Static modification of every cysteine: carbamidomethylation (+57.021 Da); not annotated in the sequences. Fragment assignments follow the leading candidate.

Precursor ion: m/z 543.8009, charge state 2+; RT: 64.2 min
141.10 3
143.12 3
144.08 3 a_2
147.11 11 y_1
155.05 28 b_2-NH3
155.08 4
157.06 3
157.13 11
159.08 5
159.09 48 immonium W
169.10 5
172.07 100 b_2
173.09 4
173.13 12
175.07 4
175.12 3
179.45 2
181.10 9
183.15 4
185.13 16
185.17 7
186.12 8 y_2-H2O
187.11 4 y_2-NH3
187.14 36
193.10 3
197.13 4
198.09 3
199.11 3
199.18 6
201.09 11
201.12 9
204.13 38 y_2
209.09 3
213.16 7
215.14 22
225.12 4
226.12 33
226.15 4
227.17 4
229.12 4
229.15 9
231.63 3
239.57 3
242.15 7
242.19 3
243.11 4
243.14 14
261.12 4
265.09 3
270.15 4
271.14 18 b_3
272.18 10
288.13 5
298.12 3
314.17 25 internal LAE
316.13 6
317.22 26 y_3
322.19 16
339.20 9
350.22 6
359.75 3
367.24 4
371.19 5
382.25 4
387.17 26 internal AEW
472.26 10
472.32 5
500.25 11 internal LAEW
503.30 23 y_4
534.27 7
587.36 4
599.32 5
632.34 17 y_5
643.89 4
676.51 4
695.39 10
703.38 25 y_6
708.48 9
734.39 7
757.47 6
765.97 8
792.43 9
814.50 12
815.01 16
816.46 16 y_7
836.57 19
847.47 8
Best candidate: GNVLAEWLGK (prob. 0.99)
Modifications: none; Calculated monoisotopic mass: 1085.5869 Da; Source protein: 2,3-bisphosphoglycerate-independent phosphoglycerate mutase (MMYC01_206046, A0A175VZ47); Taxon: Madurella mycetomatis; Termini: one end was not made by the enzyme; Stretches of unproven order: G1-N2

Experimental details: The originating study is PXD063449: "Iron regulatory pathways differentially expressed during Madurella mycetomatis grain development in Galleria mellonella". Sample organism: Madurella mycetomatis. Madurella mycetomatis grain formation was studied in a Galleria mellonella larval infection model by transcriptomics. Experimental condition: strain: MM55; material: mycelia; treatment: iron limitation; time: 7 days; medium: iron-deplete yeast nitrogen base with glucose and glutamine, pH 6.5; extract: SDS lysate, FASP tryptic digest. The digest was prepared with trypsin. How were the spectra acquired? On Q Exactive, using HCD.